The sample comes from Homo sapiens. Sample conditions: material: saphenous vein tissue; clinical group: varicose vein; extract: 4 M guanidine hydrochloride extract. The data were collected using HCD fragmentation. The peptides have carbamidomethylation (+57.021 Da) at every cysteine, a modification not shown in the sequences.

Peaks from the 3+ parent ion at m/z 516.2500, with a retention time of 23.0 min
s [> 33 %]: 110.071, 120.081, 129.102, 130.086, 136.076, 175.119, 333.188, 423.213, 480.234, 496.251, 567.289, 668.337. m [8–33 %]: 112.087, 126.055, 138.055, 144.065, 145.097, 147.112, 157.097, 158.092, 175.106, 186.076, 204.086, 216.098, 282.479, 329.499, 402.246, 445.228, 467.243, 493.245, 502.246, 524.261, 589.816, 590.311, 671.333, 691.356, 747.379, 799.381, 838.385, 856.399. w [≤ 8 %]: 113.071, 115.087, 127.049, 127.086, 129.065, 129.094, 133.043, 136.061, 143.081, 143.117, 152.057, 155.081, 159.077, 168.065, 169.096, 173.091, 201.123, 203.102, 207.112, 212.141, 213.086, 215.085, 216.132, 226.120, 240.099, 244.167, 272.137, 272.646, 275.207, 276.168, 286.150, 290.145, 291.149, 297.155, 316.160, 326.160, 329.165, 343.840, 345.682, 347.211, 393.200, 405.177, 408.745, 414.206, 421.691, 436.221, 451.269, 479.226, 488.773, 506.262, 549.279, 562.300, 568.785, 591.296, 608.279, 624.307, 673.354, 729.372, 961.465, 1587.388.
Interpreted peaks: 175.12 = y1 | 333.19 = y3 | 496.25 = y4 | 567.29 = y5 | 668.34 = y6 | 799.38 = y7 | 856.40 = y8 | 276.17 = b2 | 347.21 = b3 | 562.30 = b5 | 345.68 = b6(2+) | 747.38 = b7 | 158.09 = y1-NH3 | 316.16 = y3-NH3 | 479.23 = y4-NH3 | 549.28 = y5-H2O | 326.16 = y6-NH3(2+) | 838.39 = y8-H2O | 272.65 = b5-H2O(2+) | 729.37 = b7-H2O | 961.47 = b9-H2O | 112.09 = imm(R-NH3) | 120.08 = imm(F) | 136.08 = imm(Y)
ID: KFASQQGMTAYGTR via the M+1 peak [high]
Calculated monoisotopic mass: 1544.7406 Da; Bond coverage: 10 of 13; Protein: Calponin-1 (CNN1, P51911); Location: 172-185; Species: Homo sapiens; Observed mass: 1545.728 Da (M+1 peak); Order not shown by the fragments: K1-F2, S4-Q5, G12-T13